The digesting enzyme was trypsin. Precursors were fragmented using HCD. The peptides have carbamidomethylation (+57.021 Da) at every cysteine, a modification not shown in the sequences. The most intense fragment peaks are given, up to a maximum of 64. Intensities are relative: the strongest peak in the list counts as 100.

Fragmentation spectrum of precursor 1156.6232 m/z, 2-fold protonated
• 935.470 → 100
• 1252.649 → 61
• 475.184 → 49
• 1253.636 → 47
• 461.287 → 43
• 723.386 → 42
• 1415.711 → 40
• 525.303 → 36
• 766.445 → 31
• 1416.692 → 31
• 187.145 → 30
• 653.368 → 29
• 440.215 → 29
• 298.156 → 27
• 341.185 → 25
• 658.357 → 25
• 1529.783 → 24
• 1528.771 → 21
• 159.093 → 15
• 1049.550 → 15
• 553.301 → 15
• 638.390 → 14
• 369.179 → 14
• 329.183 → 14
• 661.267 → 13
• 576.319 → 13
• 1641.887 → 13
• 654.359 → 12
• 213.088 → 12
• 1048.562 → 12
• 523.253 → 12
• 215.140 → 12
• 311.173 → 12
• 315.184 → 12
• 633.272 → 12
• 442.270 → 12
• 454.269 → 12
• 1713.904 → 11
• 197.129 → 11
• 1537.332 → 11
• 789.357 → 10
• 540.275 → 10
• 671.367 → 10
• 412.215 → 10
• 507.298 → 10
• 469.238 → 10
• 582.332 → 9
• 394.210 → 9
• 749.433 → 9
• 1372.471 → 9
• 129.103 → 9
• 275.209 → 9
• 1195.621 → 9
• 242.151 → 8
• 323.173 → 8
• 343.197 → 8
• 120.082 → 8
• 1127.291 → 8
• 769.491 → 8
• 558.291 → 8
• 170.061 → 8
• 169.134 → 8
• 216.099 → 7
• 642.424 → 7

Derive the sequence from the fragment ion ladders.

Neutral precursor mass: 2311.232 Da, from m/z 1156.6232 at charge 2+.

y series, read from the C-terminus, beginning at water plus a proton (19.018):
y2 275.209: +256.191 = perhaps K + K
y3 461.287: +186.078 = W
y4 576.319: +115.032 = D
y5 723.386: +147.067 = F
y7 935.470: +212.084 = a gap, perhaps D + P
y8 1048.562: +113.092 = L/I
y9 1195.621: +147.059 = F
y10 1252.649: +57.028 = G
y11 1415.711: +163.062 = Y
y13 1641.887: +226.176 = perhaps L/I + L/I
How far from the last y ion to MH+? 670.35 = an unread stretch

Take a proton (1.007) as the start and read the b series from the N-terminus:
b2 215.140: +214.133 = a gap, perhaps L/I + T
b3 343.197: +128.057 = Q
b? 671.367: +328.170 = an unread stretch

Together the steps give [214.133 Da]Q[328.170 Da][226.176 Da]YGFL[212.084 Da]FDW[256.191 Da], with each open stretch written as its mass. Each L may be isoleucine.

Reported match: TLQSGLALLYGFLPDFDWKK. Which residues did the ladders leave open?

TL accounts for the 214.133 gap (calc. 214.132).
SGLA accounts for the 328.170 gap (calc. 328.175).
LL accounts for the 226.176 gap (calc. 226.168).
PD accounts for the 212.084 gap (calc. 212.080).
KK accounts for the 256.191 gap (calc. 256.190).
The peptide's calculated mass is 2311.225 Da.

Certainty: 98%
Ions assigned:
ion	m/z
y2	275.209
y3	461.287
y4	576.319
y5	723.386
y7	935.470
y8	1048.562
y9	1195.621
y10	1252.649
y11	1415.711
y12	1528.771
y13	1641.887
y18 2+	1049.550
b2	215.140
b3	343.197
b7	671.367
y1-H2O	129.103
b2-H2O	197.129
b4-H2O	412.215
b5-H2O	469.238
b6-H2O	582.332
b7-H2O	653.368
b7-NH3	654.359
b8-H2O	766.445
a2	187.145
int PD	213.088
int QS	216.099
int LQ	242.151
int LQS-H2O	311.173
int WK	315.184
int LQS	329.183
int PDFD	475.184
int PDFDW	661.267
int PDFDWK	789.357
immonium F	120.082
immonium W	159.093
y12 isotope	1529.783